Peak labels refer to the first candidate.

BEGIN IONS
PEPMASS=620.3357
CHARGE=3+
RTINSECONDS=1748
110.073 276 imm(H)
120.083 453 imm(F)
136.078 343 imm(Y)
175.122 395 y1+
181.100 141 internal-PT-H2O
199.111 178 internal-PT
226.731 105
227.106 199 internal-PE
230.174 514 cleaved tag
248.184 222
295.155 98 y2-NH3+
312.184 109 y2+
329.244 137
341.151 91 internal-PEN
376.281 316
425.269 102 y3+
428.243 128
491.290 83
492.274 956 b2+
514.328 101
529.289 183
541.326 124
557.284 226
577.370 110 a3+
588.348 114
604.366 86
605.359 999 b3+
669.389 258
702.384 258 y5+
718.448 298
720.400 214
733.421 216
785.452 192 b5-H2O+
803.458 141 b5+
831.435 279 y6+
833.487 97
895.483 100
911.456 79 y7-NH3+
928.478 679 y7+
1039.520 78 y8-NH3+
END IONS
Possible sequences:
- (+229.16)-FDLPTQPENYLHR | very high, 99%
Mods: a TMT 6/10/11-plex tag on the N-terminus
Measured neutral mass: 1857.985 Da
Specificity: one end was not made by the enzyme
Residues the ladder does not order: F1-D2, P4-T5, N9-Y10

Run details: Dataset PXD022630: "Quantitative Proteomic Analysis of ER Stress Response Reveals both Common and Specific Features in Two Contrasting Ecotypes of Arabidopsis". The sample was taken from Arabidopsis thaliana. Sample conditions: material: whole seedlings. Protease: trypsin. Instrument: Q Exactive, HCD.